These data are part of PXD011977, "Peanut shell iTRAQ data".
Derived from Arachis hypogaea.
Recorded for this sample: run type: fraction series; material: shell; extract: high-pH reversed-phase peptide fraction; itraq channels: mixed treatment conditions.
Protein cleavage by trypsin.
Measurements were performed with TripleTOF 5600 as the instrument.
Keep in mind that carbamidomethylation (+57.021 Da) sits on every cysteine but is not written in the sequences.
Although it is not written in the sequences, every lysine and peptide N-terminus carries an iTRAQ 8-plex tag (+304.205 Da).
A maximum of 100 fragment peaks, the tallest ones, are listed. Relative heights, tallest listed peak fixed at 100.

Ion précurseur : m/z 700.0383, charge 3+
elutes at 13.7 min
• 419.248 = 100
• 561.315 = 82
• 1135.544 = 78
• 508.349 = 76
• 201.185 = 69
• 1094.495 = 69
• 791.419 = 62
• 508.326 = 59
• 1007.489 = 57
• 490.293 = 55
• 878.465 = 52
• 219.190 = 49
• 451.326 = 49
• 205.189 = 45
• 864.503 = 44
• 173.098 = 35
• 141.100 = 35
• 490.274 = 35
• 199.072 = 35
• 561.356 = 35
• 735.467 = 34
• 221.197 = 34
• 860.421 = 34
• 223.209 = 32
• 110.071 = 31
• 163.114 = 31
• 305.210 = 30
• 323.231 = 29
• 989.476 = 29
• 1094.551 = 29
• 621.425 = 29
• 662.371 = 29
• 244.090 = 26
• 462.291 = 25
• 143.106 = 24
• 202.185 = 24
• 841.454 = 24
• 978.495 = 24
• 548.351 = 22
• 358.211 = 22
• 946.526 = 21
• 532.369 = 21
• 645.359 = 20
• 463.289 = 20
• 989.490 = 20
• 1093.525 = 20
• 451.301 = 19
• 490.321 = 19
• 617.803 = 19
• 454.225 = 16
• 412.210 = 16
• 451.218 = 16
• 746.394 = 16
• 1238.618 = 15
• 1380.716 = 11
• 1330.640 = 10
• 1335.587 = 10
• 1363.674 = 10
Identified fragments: 305.210 = tag ion | 419.248 = b1 | 451.326 = y1 | 462.291 = a2 | 490.293 = b2 | 508.349 = y2 | 621.425 = y3 | 645.359 = b4-NH3 | 662.371 = b4 | 735.467 = y4 | 791.419 = b5 | 864.503 = y5 | 878.465 = b6 | 989.490 = b7-H2O | 1007.489 = b7 | 1135.544 = b8 | 1363.674 = b10
Candidates:
#1 NAATESEQVENLGK: 0.99
Modified residues: only the fixed ones; Calculated mass: 2097.1163 Da; Mass error: -11.1 ppm; Share of listed intensity explained: 39%; Backbone bonds with an ion: 12 of 13; Neutral mass: 2097.093 Da; Residues whose order the peaks leave open: A3-T4